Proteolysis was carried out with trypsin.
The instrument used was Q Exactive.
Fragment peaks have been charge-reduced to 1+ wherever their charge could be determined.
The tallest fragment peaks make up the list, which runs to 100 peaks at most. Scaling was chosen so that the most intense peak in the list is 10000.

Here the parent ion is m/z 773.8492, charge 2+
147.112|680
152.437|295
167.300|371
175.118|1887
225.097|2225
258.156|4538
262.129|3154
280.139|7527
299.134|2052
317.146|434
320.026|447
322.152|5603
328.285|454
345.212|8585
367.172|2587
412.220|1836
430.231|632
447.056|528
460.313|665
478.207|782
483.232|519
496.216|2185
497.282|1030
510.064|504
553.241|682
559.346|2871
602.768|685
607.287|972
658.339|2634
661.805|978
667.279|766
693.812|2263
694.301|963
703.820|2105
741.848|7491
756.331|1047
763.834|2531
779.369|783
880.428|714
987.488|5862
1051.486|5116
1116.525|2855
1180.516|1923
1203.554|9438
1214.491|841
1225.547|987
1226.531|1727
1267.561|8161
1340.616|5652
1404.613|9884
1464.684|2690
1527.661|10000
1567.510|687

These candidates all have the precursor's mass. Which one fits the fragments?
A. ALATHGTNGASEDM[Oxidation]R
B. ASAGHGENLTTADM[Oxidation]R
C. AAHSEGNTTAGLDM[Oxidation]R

(C)

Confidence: 0.99
Peak assignments:
175.118,y1+
258.156,y2-CH4SO+
262.129,b3-H2O+
280.139,b3+
299.134,internal-NTT-H2O
317.146,internal-NTT
322.152,y2+
367.172,b4+
478.207,b5-H2O+
496.216,b5+
553.241,b6+
607.287,y5+
667.279,b7+
693.812,y13-H2O++
694.301,y13-NH3++
741.848,precursor-CH4SO++
779.369,y7+
880.428,y8+
987.488,y10-CH4SO+
1051.486,y10+
1116.525,y11-CH4SO+
1180.516,y11+
1203.554,y12-CH4SO+
1225.547,b13+
1267.561,y12+
1340.616,y13-CH4SO+
1404.613,y13+